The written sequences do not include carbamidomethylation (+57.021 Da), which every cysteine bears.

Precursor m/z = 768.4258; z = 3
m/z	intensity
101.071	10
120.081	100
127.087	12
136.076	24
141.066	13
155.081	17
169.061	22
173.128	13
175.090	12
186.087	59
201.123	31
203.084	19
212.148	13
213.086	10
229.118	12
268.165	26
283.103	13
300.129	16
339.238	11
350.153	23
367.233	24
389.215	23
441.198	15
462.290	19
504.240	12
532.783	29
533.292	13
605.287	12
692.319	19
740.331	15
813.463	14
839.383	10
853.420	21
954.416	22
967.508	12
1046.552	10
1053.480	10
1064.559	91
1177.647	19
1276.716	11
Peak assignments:
- 212.148: y2+
- 462.290: y4+
- 967.508: y8+
- 1064.559: y9+
- 532.783: y9++
- 1177.647: y10+
- 1276.716: y11+
- 186.087: b2+
- 300.129: b3+
- 169.061: b2-NH3+
- 283.103: b3-NH3+
- 127.087: internal-PG-CO
- 155.081: internal-PG
- 268.165: internal-PGI
- 367.233: internal-PGIV
- 740.331: internal-PTEQFH
- 101.071: Q immonium
- 120.081: F immonium
Best hit: ANNPGIVLTFVLPTEQFHLGK[Label:13C(6)15N(2)] (90%)
Modifications: a heavy SILAC label on K21
Precursor error: -0.4 ppm
Intensity explained: 59%
From protein: Probable ATP-dependent RNA helicase DDX56 (DDX56, Q9NY93)
Position in protein: 379-399
Taxon: Homo sapiens
Precursor neutral mass: 2302.256 Da
Residues whose order the peaks leave open: A1-N2, P4-F10, T14-F17, H18-L19, G20-K21

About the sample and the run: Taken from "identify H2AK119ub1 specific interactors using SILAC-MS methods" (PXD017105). organism=Homo sapiens. The study seeks nuclear proteins that bind specifically to nucleosomes carrying H2A lysine 119 monoubiquitination. Immobilised unmodified H2A or H2AK119ub1 mononucleosomes were incubated with SILAC light or heavy 293T nuclear extracts, and the pull-downs were combined and analysed in forward and label-swapped reverse experiments, each in duplicate. The sample: strain: HEK293T; material: nuclear extract pull-down; extract: mononucleosome pull-down, in-gel digest; bait: H2AK119ub1 mononucleosome and unmodified H2A mononucleosome mixed. Proteolytic enzyme: trypsin. Recorded with HCD fragmentation (instrument: Q Exactive).